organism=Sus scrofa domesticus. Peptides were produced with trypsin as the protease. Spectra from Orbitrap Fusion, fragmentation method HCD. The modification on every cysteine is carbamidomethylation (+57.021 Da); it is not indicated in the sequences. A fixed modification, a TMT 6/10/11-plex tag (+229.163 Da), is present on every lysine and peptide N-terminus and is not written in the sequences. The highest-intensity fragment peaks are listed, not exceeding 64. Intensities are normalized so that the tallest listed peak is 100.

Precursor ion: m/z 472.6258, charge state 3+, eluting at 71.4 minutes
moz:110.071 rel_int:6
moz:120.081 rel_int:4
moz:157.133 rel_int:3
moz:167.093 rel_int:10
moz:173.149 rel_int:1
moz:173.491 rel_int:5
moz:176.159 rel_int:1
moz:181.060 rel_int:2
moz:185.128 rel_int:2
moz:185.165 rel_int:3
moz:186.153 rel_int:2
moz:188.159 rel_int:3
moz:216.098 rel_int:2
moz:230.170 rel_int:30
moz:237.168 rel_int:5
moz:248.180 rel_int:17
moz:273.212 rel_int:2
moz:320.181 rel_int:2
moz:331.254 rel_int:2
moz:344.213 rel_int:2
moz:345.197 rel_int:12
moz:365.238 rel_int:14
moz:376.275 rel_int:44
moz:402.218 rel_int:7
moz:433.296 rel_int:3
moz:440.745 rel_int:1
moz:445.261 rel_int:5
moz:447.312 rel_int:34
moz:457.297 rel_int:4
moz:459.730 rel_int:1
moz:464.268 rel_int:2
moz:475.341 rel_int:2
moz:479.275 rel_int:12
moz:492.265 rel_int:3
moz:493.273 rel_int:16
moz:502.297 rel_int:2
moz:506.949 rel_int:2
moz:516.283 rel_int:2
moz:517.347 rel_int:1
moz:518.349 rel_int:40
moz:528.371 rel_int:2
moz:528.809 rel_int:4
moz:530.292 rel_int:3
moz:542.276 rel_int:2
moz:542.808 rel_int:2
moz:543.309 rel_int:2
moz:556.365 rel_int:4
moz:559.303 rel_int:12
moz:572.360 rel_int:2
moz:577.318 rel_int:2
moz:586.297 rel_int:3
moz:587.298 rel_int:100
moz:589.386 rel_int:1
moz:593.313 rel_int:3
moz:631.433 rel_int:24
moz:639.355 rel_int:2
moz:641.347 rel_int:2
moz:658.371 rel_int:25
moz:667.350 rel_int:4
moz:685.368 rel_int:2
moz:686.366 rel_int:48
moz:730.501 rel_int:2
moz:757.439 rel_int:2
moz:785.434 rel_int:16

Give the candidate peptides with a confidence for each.
DGANVVIAAK
Chance of being right: 99%

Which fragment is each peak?
157.133	internal IA-CO
185.128	internal IA
230.170	cleaved tag
345.197	b1
376.275	y1
402.218	b2
445.261	a3
447.312	y2
518.349	y3
559.303	a4
587.298	b4
631.433	y4
658.371	a5
686.366	b5
730.501	y5
757.439	a6
785.434	b6

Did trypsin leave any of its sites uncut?
No, none.

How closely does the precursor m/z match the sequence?
Computed m/z 472.6256, giving +0.4 ppm error.

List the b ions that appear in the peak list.
b1, b2, b4, b5 and b6.